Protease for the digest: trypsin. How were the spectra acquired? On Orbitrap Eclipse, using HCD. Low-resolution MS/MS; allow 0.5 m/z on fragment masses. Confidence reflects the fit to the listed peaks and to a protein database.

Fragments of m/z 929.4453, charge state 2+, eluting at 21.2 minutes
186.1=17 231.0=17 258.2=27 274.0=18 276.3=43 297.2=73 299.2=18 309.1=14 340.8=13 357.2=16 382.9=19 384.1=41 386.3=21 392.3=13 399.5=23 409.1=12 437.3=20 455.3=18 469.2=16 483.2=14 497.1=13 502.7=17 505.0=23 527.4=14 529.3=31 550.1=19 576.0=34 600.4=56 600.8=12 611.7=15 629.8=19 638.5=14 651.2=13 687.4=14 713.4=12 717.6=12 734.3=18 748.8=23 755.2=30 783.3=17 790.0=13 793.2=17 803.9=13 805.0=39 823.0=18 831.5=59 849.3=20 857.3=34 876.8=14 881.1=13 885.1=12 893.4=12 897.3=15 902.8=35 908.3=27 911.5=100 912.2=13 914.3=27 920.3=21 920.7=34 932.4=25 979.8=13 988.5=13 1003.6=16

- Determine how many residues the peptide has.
  20 residues long.

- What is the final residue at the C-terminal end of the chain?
  Residue: lysine (K).

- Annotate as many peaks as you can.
  y2 +EK 276.3
y5 +GPV 529.3
y6 +A 600.4
y7 +S 687.4
y9 +SG 831.5
y10 +T 932.4
y11 +A 1003.6
y19++ 881.1
b3 +PAQ 297.2
b4 +S 384.1
b5 +A 455.3
y2-H2O 258.2
b5-H2O 437.3
parent-H2O++ 920.7

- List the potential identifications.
  PAQSASSPEATSGSAGPVEK, probability 0.99

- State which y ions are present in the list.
  y2, y5, y6, y7, y9, y10, y11 and y19.